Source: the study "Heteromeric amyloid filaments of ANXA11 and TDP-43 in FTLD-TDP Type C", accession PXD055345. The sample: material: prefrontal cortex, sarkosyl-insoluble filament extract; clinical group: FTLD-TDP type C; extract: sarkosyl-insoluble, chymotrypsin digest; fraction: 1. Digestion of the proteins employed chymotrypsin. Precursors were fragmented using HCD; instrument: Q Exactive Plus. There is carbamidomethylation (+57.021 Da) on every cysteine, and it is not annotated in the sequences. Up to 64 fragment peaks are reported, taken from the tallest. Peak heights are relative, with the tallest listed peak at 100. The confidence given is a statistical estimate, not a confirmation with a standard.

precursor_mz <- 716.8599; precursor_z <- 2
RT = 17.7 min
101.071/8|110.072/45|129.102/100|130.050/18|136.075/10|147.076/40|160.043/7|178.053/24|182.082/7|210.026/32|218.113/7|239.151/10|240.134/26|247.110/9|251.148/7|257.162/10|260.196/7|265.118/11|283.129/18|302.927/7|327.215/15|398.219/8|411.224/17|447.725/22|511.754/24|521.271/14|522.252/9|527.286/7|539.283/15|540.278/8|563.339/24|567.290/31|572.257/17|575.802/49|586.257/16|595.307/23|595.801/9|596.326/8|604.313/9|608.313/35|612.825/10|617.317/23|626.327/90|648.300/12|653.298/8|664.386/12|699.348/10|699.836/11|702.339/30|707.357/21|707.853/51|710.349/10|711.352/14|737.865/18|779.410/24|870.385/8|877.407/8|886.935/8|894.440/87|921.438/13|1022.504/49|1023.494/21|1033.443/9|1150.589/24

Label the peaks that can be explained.
626.327 (b11++); 894.440 (b8+); 707.853 (precursor-H2O++); 575.802 (b10++); 1022.504 (b9+); 110.072 (H immonium); 567.290 (b10-NH3++); 1150.589 (b10+); 563.339 (b5+); 779.410 (b7+); 511.754 (b9++); 617.317 (b11-H2O++); 447.725 (b8++); 283.129 (y2+); 411.224 (y3+); 327.215 (b3+); 539.283 (y4+); 521.271 (y4-H2O+); 664.386 (b6+); 265.118 (y2-H2O+); 136.075 (Y immonium); 257.162 (int(QK)); 522.252 (y4-NH3+); 877.407 (b8-NH3+); 101.071 (Q immonium); 870.385 (y7+); 182.082 (y1+)

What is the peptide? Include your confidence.
GLRHVTDDQKTY (confidence 99%)

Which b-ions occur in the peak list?
b3, b5, b6, b7, b8, b9, b10 and b11.